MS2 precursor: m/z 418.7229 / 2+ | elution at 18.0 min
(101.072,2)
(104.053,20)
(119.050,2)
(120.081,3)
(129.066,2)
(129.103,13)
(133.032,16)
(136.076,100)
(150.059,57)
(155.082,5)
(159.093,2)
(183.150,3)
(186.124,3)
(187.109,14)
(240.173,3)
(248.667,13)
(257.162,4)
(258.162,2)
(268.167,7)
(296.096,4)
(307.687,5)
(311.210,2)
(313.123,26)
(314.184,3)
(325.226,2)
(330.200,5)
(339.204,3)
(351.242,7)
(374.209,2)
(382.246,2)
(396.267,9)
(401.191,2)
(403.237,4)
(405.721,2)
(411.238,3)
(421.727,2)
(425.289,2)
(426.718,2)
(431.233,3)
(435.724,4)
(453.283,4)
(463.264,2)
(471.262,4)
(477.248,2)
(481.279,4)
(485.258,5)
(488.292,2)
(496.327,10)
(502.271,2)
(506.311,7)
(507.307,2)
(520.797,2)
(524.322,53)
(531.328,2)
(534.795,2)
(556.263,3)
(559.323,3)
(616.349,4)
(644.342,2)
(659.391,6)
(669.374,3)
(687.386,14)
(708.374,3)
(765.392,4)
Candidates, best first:
* AGKGPIYM (near certain)
PTMs: none; Share of listed intensity explained: 66%; Bonds covered: 6 of 7; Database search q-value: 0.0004; Neutral mass: 835.431 Da
Fragment annotation: imm. Y (136.076) | y1 (150.059) | b6 (524.322) | y2 (313.123) | imm. M (104.053) | b7 (687.386) | a6 (496.327) | b6-H2O (506.311) | int. GPI (268.167) | a7 (659.391) | int. GP (155.082) | b3 (257.162) | int. GPIY (431.233) | int. GK (186.124) | b7-H2O (669.374) | b5 (411.238) | b4 (314.184) | y6 (708.374) | a2 (101.072) | int. PIY (374.209) | b2 (129.066)

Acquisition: Material from Desulfofundulus sp. TPOSR was analysed. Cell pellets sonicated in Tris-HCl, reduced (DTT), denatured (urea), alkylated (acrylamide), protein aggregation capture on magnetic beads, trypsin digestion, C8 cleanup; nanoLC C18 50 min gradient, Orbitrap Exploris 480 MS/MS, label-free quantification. Sample details: strain: TPOSR (DSM 110707); genome: GCF_011393055.1; material: cells; time: mid-exponential phase. The enzyme used for digestion was trypsin. The instrument was Orbitrap Exploris 480, and the fragmentation method was HCD.